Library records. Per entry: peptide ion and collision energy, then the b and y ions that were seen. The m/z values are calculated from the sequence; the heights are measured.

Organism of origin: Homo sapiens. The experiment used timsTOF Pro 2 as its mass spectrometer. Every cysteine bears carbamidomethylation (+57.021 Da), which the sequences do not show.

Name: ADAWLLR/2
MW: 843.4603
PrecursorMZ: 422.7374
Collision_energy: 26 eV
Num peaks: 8
258.108 37 b3
288.203 52 y2
401.287 86 y3
444.188 18 b4
557.272 47 b5
587.366 77 y4
658.404 100 y5
773.430 77 y6

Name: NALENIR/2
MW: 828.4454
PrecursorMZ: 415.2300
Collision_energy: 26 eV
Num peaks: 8
288.203 27 y2
299.171 19 b3
402.246 37 y3
531.289 100 y4
542.257 20 b5
644.373 83 y5
655.341 3 b6
715.410 14 y6

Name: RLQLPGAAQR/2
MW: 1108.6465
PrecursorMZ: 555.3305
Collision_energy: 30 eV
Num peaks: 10
398.251 26 b3
511.335 40 b4
599.326 58 y6
665.409 100 b6
712.410 60 y7
736.446 60 b7
807.484 22 b8
840.469 26 y8
935.542 97 b9
953.553 68 y9